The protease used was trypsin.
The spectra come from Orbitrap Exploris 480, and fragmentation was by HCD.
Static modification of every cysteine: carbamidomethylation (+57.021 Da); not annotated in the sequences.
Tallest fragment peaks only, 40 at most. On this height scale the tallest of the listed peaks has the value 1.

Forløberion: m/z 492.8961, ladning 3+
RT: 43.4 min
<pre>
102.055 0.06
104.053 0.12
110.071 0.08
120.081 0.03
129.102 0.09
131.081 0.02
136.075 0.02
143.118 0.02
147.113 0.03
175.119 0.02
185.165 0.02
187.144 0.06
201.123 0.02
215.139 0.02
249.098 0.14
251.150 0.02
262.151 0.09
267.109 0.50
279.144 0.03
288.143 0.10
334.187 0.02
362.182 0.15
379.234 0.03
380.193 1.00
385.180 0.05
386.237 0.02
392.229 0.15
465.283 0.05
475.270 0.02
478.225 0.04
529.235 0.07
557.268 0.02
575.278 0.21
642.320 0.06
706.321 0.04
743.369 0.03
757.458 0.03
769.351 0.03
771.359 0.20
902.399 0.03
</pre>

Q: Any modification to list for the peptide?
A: The answer is no.

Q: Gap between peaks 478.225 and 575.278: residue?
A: The match is proline (P): gap 97.053, residue mass 97.053.

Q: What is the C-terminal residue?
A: Arginine, symbol R.

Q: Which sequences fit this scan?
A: {"NREEIEMPTDSR": "99%"}

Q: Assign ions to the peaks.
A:
175.119 y1
262.151 y2
478.225 y4
575.278 y5
288.143 y5(2+)
706.321 y6
529.235 b4
642.320 b5
771.359 b6
902.399 b7
557.268 y5-H2O
743.369 a6
102.055 immonium E
104.053 immonium M

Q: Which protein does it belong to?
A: DEAD-box ATP-dependent RNA helicase RhpA (EAJ06_09985, A0A4Q5HEC3, Bacteroides intestinalis), residues 435 to 446; it is shared, with other genes numbering 6.

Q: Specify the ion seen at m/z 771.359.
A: m/z 771.359 corresponds to b6, i.e. the first 6 residues (NREEIE), charge 1+.

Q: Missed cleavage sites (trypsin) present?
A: n = 1; after R2.

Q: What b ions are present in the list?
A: b4, b5, b6 and b7.